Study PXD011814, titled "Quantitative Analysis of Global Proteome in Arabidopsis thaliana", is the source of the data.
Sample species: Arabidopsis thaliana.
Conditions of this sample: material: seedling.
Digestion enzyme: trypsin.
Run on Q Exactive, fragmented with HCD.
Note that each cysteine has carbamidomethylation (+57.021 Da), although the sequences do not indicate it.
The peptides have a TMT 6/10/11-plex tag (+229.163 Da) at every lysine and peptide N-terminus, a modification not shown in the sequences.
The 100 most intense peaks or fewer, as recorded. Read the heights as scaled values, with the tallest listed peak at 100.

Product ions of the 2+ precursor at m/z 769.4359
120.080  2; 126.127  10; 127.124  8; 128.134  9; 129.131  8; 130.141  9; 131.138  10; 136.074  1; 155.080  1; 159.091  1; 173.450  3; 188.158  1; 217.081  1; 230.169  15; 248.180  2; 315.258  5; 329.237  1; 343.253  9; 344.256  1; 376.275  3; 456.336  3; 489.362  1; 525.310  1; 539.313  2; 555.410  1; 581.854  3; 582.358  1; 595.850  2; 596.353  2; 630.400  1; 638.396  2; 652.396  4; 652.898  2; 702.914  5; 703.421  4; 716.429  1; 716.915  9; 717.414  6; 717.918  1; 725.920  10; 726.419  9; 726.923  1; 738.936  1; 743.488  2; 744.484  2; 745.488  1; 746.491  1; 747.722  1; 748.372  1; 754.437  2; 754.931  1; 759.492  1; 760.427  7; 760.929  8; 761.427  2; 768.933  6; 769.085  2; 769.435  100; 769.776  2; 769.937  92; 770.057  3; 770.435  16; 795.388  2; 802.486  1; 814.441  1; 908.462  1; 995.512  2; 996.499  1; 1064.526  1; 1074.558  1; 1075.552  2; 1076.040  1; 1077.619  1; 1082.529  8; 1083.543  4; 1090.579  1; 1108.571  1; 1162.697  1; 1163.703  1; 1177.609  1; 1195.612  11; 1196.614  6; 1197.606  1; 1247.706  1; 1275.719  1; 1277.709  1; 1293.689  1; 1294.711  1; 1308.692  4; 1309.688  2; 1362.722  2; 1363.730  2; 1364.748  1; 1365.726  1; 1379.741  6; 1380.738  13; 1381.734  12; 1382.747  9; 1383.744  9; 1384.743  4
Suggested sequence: LISSLPSQLLES + a sodium ion in place of a proton (+21.982 Da) (site open)
Est. probability: 0.55
Competing matches: something unlisted - 0.45
Measured neutral mass: 1536.857 Da
Peak assignments:
  126.127 tag reporter
  127.124 tag reporter
  128.134 tag reporter
  129.131 tag reporter
  130.141 tag reporter
  131.138 tag reporter
  230.169 intact tag
  315.258 a1
  343.253 b1
  344.256 b1+i
  456.336 b2
  539.313 PSQLL internal
  630.400 b4
  743.488 b5
  760.427 prec-18^2
  760.929 prec-17^2
  761.427 prec-17^2+i
  769.435 prec^2
  769.937 prec^2+i
  770.435 prec^2+2i
  795.388 y7
  908.462 y8
  1064.526 y10-18
  1082.529 y10
  1177.609 y11-18
  1195.612 y11
  1196.614 y11+i